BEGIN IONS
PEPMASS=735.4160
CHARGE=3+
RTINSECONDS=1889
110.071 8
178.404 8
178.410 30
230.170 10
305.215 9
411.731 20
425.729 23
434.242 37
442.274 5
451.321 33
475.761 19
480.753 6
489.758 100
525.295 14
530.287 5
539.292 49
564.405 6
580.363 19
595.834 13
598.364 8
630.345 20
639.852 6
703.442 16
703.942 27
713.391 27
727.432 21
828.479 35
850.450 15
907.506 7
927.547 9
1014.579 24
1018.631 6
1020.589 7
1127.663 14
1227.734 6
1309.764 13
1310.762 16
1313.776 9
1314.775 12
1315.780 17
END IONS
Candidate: (tmtpro)-HGVDHQVISVTFEK(tmtpro) - 99%
Modifications: a TMTpro tag on the N-terminus and a TMTpro tag on K14 | Formula: C87[13C]14H160N22[15N]4O28 | Precursor error: +0.7 ppm | Intensity explained: 61% | Cleavages seen: 12 of 13 | Residues the ladder does not order: G2-V3
Peak labels: imm(H) at 110.071 | whole tag at 305.215 | b5 2+ at 425.729 | b1 at 442.274 | y1 at 451.321 | b6-H2O 2+ at 480.753 | b6 2+ at 489.758 | b7-H2O 2+ at 530.287 | b7 2+ at 539.292 | y2 at 580.363 | b8 2+ at 595.834 | b3 at 598.364 | b9-H2O 2+ at 630.345 | b4 at 713.391 | y3 at 727.432 | y4 at 828.479 | b5 at 850.450 | y5 at 927.547 | y6 at 1014.579 | y7 at 1127.663

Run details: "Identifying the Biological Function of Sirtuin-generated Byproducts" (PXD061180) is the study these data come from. Sample: Homo sapiens. Sample conditions: strain: HCT116; material: cell lysate; extract: soluble fraction after 48-58 °C heat gradient; multiplexed treatments: water control, O-acetyl-ADP-ribose, ADP-ribose, nicotinamide, NAD, AMP (1 mM each). Protease used: trypsin. How were the spectra acquired? On Orbitrap Fusion Lumos, using HCD.